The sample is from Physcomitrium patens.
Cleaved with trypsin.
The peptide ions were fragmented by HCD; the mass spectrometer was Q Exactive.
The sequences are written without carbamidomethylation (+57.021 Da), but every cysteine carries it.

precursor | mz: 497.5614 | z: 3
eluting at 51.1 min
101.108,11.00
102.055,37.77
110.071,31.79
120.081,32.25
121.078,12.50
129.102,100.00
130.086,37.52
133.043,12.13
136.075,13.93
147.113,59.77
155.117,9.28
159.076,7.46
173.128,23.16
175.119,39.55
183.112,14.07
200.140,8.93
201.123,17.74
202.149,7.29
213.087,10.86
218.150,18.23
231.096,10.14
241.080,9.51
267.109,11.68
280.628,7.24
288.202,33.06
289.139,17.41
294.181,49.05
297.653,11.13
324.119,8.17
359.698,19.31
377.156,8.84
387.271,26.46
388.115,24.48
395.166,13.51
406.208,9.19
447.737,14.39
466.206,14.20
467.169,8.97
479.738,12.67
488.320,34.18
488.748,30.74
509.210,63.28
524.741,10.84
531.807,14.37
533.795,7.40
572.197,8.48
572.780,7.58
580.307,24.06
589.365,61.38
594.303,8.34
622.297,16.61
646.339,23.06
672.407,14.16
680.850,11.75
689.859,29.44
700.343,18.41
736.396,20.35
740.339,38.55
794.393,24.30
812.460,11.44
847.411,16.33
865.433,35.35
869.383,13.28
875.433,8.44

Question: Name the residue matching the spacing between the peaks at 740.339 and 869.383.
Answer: With a residue mass of 129.043, glutamate (E) matches the gap of 129.044.

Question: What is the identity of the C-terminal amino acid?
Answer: K (lysine).

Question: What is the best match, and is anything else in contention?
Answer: HEQNIECGGGYVK, 99%

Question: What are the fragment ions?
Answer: 101.108 (imm(K)) | 102.055 (imm(E)) | 110.071 (imm(H)) | 129.102 (y1-H2O+) | 130.086 (y1-NH3+) | 133.043 (imm(C(cam))) | 136.075 (imm(Y)) | 147.113 (y1+) | 267.109 (b2+) | 377.156 (b3-H2O+) | 395.166 (b3+) | 509.210 (b4+) | 580.307 (y6+) | 594.303 (a5+) | 622.297 (b5+) | 740.339 (y7+) | 869.383 (y8+)

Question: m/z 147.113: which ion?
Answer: m/z 147.113 is identified as y1+, representing the last residue (K), charge 1+.

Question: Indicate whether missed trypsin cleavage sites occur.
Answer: No missed cleavages.

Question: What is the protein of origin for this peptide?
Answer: Calreticulin (LOC112291264, A0A7I4ATH8), residues 94 to 106; it is shared, with other genes numbering 1.

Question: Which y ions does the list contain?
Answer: y1, y6, y7 and y8.